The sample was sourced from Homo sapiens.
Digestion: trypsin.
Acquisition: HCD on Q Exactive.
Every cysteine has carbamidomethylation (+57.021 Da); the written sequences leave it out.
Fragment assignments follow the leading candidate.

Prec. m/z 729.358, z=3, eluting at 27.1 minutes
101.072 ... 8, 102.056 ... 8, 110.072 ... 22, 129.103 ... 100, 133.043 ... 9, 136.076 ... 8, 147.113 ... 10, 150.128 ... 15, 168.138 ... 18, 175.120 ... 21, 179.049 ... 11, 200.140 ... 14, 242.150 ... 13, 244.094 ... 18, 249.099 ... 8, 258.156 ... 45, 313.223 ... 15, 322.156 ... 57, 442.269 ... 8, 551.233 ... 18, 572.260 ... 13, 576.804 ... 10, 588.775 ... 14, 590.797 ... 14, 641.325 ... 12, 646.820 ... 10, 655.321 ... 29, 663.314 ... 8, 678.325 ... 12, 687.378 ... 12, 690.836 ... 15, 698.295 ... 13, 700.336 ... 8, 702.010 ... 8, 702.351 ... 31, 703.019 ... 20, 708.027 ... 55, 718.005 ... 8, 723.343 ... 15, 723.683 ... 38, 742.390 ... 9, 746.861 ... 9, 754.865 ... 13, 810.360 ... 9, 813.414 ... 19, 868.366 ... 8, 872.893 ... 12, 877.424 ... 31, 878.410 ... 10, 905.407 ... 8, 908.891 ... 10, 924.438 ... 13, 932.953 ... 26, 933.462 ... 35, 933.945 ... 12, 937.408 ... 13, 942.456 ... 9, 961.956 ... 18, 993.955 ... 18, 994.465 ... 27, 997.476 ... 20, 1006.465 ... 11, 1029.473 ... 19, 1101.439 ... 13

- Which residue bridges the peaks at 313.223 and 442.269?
  The residue matching the gap of 129.046 is glutamate (E), residue mass 129.043.

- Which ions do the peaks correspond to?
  {"y1+ +R": 175.120, "y2+ +M(ox)": 322.156, "y5+ +IQD": 678.325, "y7+ +AQ": 877.424, "y8+ +E": 1006.465, "y9++ +H": 572.260, "y14++": 872.893, "y15++ +E": 937.408, "y16++ +L": 993.955, "y17++ +A": 1029.473, "b2+ +KA": 200.140, "b3+ +L": 313.223, "b4+ +E": 442.269, "b10++": 590.797, "b11++ +E": 655.321, "b12++ +A": 690.836, "b13++ +Q": 754.865, "b16++ +IQD": 932.953, "y2-CH4SO+": 258.156, "y7-CH4SO+": 813.414, "y8-CH4SO+": 942.456, "y16-CH4SO++": 961.956, "b11-NH3++": 646.820, "b16-NH3++": 924.438, "b17-H2O++": 997.476, "prec-H2O+++": 723.343, "prec-NH3+++": 723.683, "int QI": 242.150, "int QD": 244.094, "Q immonium": 101.072, "E immonium": 102.056, "H immonium": 110.072, "b16++ iso1": 933.462, "y16++ iso1": 994.465}

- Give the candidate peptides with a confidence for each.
  KALEEETKNHEAQIQDM(ox)R (confidence 99%)

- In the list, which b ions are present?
  b2, b3, b4, b10, b11, b12, b13 and b16.

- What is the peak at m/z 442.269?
  The signal at m/z 442.269 corresponds to b4+, namely the first 4 residues (KALE), charge 1+.

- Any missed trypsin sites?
  Yes: after K1 and K8 (2 in all).

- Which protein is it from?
  Myosin-10 (MYH10, P35580), residues 1181 to 1198.